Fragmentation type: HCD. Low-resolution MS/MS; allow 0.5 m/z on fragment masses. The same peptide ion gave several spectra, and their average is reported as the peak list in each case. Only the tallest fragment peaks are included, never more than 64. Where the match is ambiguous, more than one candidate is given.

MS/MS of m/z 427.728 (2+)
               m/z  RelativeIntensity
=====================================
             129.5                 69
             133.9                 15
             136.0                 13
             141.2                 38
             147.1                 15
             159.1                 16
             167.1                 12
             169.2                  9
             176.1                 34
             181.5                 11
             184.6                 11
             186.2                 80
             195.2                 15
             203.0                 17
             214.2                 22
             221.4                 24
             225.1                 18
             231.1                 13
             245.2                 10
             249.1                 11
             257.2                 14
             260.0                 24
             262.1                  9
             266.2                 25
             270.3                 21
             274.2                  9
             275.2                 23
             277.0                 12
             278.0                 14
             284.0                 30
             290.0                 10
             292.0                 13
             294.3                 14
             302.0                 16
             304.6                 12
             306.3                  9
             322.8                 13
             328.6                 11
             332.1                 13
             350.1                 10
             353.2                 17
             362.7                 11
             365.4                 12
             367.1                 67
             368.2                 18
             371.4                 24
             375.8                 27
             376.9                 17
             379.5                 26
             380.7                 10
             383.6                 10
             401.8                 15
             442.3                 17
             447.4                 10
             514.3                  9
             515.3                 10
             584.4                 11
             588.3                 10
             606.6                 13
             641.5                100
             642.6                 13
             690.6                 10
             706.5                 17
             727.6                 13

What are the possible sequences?
NVGHGDKK
Chance of being right: 95%

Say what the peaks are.
147.1 → y_1
186.2 → a_2
214.2 → b_2
257.2 → y_2-H2O
275.2 → y_2
447.4 → y_4
584.4 → y_5
641.5 → y_6
642.6 → y_6 iso1

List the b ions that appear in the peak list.
b2.

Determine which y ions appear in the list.
y1, y2, y4, y5 and y6.